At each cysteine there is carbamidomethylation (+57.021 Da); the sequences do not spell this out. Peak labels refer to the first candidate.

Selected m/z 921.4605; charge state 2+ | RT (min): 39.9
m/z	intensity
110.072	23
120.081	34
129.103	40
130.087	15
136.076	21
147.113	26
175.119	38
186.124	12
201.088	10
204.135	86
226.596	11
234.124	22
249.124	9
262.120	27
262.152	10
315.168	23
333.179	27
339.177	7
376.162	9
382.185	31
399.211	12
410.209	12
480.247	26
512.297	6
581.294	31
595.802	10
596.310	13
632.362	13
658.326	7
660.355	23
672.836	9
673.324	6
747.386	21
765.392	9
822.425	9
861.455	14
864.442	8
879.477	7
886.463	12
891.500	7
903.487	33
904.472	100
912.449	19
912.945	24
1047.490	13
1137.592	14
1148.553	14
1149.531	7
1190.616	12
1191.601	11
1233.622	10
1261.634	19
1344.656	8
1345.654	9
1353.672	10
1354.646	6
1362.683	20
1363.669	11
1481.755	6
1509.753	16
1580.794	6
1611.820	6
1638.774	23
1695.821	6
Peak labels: 147.113 [y1 +K], 204.135 [y2 +G], 333.179 [y3 +E], 480.247 [y4 +F], 581.294 [y5 +T], 1137.592 [y10], 1353.672 [y12 +TD], 1580.794 [y14 +NI], 864.442 [y15(2+) +F], 262.120 [b2 +NF], 376.162 [b3 +N], 1047.490 [b9], 1148.553 [b10 +T], 1261.634 [b11 +I], 1362.683 [b12 +T], 1509.753 [b13 +F], 1638.774 [b14 +E], 1695.821 [b15 +G], 129.103 [y1-H2O], 130.087 [y1-NH3], 186.124 [y2-H2O], 315.168 [y3-H2O], 1344.656 [b12-H2O], 1345.654 [b12-NH3], 672.836 [b12-H2O(2+)], 673.324 [b12-NH3(2+)], 234.124 [a2], 1233.622 [a11], 912.449 [parent-H2O(2+)], 912.945 [parent-NH3(2+)], 249.124 [int TF], 120.081 [immonium F]
Potential peptides:
1. NFNITDRGETITFEGK: 99%
Modified residues: none
Formula: C80H124N22O28
Share of listed intensity explained: 54%
Cleavages seen: 12 of 15
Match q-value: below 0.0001
Neutral mass: 1840.906 Da
Order not shown by the fragments: T5-D6, R7-E9

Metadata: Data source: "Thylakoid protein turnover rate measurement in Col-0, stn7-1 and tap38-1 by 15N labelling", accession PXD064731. The sample material stems from Arabidopsis thaliana. Conditions of this sample: strain: Col-0; genotype: wild type; treatment: 15N metabolic labelling. enzyme=trypsin. Spectra were acquired by HCD fragmentation; the instrument was Orbitrap Exploris 240.